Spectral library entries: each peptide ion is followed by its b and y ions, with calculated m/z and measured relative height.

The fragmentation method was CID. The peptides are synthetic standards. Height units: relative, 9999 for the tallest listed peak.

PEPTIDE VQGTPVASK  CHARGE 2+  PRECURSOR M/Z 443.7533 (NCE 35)
147.113 / 315 y1
228.134 / 3733 b2
234.145 / 488 y2
251.155 / 100 y5^2
285.156 / 490 b3
305.182 / 181 y3
330.190 / 365 y7^2
386.203 / 1265 b4
394.219 / 3320 y8^2
404.250 / 393 y4
483.256 / 108 b5
501.303 / 1383 y5
582.325 / 159 b6
602.351 / 638 y6
653.362 / 200 b7
659.372 / 9999 y7
740.394 / 310 b8
787.431 / 672 y8

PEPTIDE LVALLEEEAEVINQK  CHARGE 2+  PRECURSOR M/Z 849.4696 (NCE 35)
275.171 / 289 y2
284.197 / 269 b3
389.214 / 8446 y3
397.281 / 394 b4
401.227 / 5 y7^2
465.748 / 132 y8^2
502.298 / 3098 y4
510.365 / 705 b5
530.269 / 3 y9^2
594.791 / 117 y10^2
601.367 / 2885 y5
639.408 / 718 b6
651.333 / 23 y11^2
707.875 / 140 y12^2
730.409 / 2467 y6
743.393 / 312 y13^2
768.450 / 893 b7
801.446 / 1972 y7
897.493 / 1225 b8
930.489 / 1448 y8
968.530 / 2057 b9
1059.532 / 1927 y9
1097.573 / 3540 b10
1188.574 / 2442 y10
1196.641 / 5410 b11
1301.658 / 1095 y11
1309.725 / 9999 b12
1414.742 / 254 y12
1423.768 / 379 b13
1485.780 / 248 y13
1551.826 / 461 b14

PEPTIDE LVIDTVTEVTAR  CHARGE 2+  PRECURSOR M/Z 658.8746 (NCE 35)
213.160 / 1445 b2
246.156 / 937 y2
326.244 / 580 b3
347.204 / 2450 y3
388.219 / 21 y7^2
438.743 / 158 y8^2
441.271 / 1016 b4
446.272 / 2863 y4
496.256 / 155 y9^2
542.318 / 1409 b5
552.798 / 3369 y10^2
575.315 / 2556 y5
602.333 / 236 y11^2
641.387 / 4240 b6
676.362 / 9999 y6
742.435 / 918 b7
775.431 / 3183 y7
871.477 / 1407 b8
876.479 / 2741 y8
970.546 / 1260 b9
991.505 / 4519 y9
1071.593 / 925 b10
1104.589 / 7162 y10
1142.630 / 171 b11
1203.658 / 104 y11

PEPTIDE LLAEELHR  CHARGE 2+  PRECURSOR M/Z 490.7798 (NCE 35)
175.119 / 762 y1
227.175 / 2435 b2
277.656 / 60 y4^2
298.213 / 510 b3
312.178 / 1172 y2
342.177 / 207 y5^2
377.696 / 4755 y6^2
425.262 / 1313 y3
427.255 / 318 b4
434.238 / 2751 y7^2
554.305 / 1819 y4
556.298 / 416 b5
669.382 / 340 b6
683.347 / 2287 y5
754.384 / 9999 y6
806.441 / 945 b7
867.468 / 351 y7

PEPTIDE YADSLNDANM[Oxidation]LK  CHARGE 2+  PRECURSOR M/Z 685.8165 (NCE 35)
235.108 / 792 b2
260.197 / 458 y2
350.135 / 1521 b3
354.173 / 26 y6^2
407.232 / 751 y3
411.195 / 36 y7^2
437.167 / 734 b4
467.737 / 224 y8^2
511.253 / 97 y9^2
521.275 / 2649 y4
550.251 / 2636 b5
568.766 / 1826 y10^2
592.312 / 2320 y5
604.285 / 575 y11^2
664.294 / 1007 b6
707.339 / 3156 y6
779.321 / 1333 b7
821.382 / 9999 y7
850.358 / 624 b8
934.466 / 2241 y8
964.401 / 337 b9
1021.498 / 2793 y9
1111.436 / 535 b10
1136.525 / 3816 y10
1207.562 / 607 y11
1224.520 / 995 b11

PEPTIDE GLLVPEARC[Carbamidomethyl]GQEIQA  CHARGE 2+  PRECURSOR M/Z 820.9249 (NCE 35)
284.197 / 1618 b3
331.198 / 197 y3
383.265 / 1716 b4
460.240 / 139 y4
480.318 / 81 b5
481.230 / 30 y8^2
498.768 / 10 b9^2
581.269 / 92 y10^2
588.299 / 127 y5
591.308 / 78 b11^2
609.361 / 108 b6
629.796 / 7221 y11^2
645.320 / 181 y6
655.830 / 667 b12^2
679.330 / 2262 y12^2
680.398 / 365 b7
712.372 / 2384 b13^2
735.872 / 443 y13^2
776.401 / 6347 b14^2
792.414 / 110 y14^2
805.351 / 441 y7
836.499 / 649 b8
961.452 / 594 y8
996.530 / 258 b9
1032.489 / 461 y9
1053.551 / 168 b10
1161.532 / 185 y10
1181.609 / 663 b11
1258.584 / 9999 y11
1310.652 / 770 b12
1357.653 / 290 y12
1423.736 / 2481 b13
1470.737 / 8 y13

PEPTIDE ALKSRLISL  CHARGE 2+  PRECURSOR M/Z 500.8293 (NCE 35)
132.102 / 2 y1
185.128 / 928 b2
219.134 / 1817 y2
278.682 / 67 b5^2
301.205 / 23 y5^2
313.223 / 159 b3
332.218 / 156 y3
335.224 / 239 b6^2
344.721 / 1 y6^2
391.766 / 2839 b7^2
400.255 / 2141 b4
408.769 / 9999 y7^2
435.282 / 2228 b8^2
445.302 / 144 y4
465.311 / 1853 y8^2
556.357 / 422 b5
601.403 / 644 y5
669.441 / 847 b6
688.435 / 5966 y6
782.525 / 3447 b7
816.530 / 3274 y7
869.557 / 359 b8
929.614 / 52 y8

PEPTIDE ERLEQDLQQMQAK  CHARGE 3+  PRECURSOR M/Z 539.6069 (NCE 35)
200.121 / 155 b3^2
218.150 / 1158 y2
239.128 / 67 y4^2
264.642 / 52 b4^2
286.151 / 162 b2
303.157 / 705 y5^2
346.208 / 1218 y3
367.187 / 2549 y6^2
386.185 / 1019 b6^2
399.235 / 188 b3
423.729 / 1357 y7^2
442.727 / 8881 b7^2
477.249 / 3994 y4
481.242 / 364 y8^2
506.757 / 5092 b8^2
528.278 / 5786 b4
545.271 / 26 y9^2
570.786 / 4221 b9^2
605.308 / 7851 y5
609.793 / 90 y10^2
636.306 / 2157 b10^2
656.336 / 652 b5
666.335 / 174 y11^2
700.335 / 3986 b11^2
733.366 / 9999 y6
735.854 / 2822 b12^2
744.385 / 28 y12^2
771.363 / 2973 b6
846.450 / 492 y7
884.447 / 1878 b7
961.477 / 340 y8
1012.506 / 527 b8
1140.564 / 42 b9
1271.605 / 8 b10

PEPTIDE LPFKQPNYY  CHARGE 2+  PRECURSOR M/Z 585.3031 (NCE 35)
182.081 / 395 y1
211.144 / 318 b2
345.145 / 1022 y2
356.213 / 40 b6^2
358.213 / 365 b3
413.235 / 171 b7^2
459.187 / 77 y3
486.307 / 2961 b4
494.766 / 3669 b8^2
528.761 / 9999 y8^2
556.240 / 1423 y4
614.366 / 883 b5
684.299 / 443 y5
711.419 / 46 b6
812.394 / 803 y6
825.462 / 1149 b7
959.462 / 1642 y7
988.525 / 589 b8
1056.515 / 296 y8

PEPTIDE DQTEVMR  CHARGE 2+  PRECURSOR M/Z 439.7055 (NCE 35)
175.119 / 1136 y1
244.093 / 4978 b2
306.159 / 1261 y2
318.163 / 367 y5^2
345.140 / 995 b3
405.228 / 2719 y3
474.183 / 917 b4
534.270 / 2610 y4
573.251 / 1522 b5
635.318 / 9999 y5
704.292 / 686 b6

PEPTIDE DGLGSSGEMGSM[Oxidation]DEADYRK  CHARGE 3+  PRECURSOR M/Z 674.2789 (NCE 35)
233.642 / 18 y3^2
286.140 / 422 b3
291.156 / 27 y4^2
303.214 / 22 y2
343.161 / 222 b4
391.196 / 48 y6^2
430.193 / 154 b5
466.277 / 127 y3
517.225 / 119 b6
522.227 / 20 y8^2
574.247 / 172 b7
581.304 / 73 y4
652.341 / 514 y5
659.774 / 444 y11^2
703.289 / 48 b8
724.295 / 122 y12^2
752.806 / 1806 y13^2
781.384 / 101 y6
796.322 / 2573 y14^2
834.330 / 57 b9
839.838 / 2345 y15^2
868.349 / 9999 y16^2
891.351 / 122 b10
924.891 / 268 y17^2
937.862 / 88 b18^2
953.401 / 22 y18^2
978.383 / 15 b11
1043.446 / 11 y8
1125.419 / 7 b12
1130.478 / 19 y9
1187.500 / 4 y10
1240.446 / 7 b13
1555.552 / 9 b16